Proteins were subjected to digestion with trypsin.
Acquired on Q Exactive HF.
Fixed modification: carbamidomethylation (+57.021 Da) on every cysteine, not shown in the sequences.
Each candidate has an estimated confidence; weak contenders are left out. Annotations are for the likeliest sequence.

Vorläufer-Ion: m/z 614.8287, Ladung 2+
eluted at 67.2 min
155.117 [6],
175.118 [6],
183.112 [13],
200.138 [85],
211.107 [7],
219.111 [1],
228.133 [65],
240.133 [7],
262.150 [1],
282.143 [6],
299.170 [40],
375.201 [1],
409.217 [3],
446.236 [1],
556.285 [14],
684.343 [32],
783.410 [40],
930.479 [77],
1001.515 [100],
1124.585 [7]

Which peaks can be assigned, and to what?
y8 (1001.515) | a2 (200.138) | y7 (930.479) | b2 (228.133) | y6 (783.410) | b3 (299.170) | y5 (684.343) | y4 (556.285) | b2-NH3 (211.107) | b3-NH3 (282.143) | y1 (175.118) | y3 (409.217) | b4 (446.236) | AF internal (219.111) | y2 (262.150) | FVQ internal (375.201)

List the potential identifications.
NLAFVQFFSR
Match confidence: 0.99
Competing matches: none close

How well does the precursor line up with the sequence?
m/z calculated: 614.8273. Resulting error: +2.3 ppm.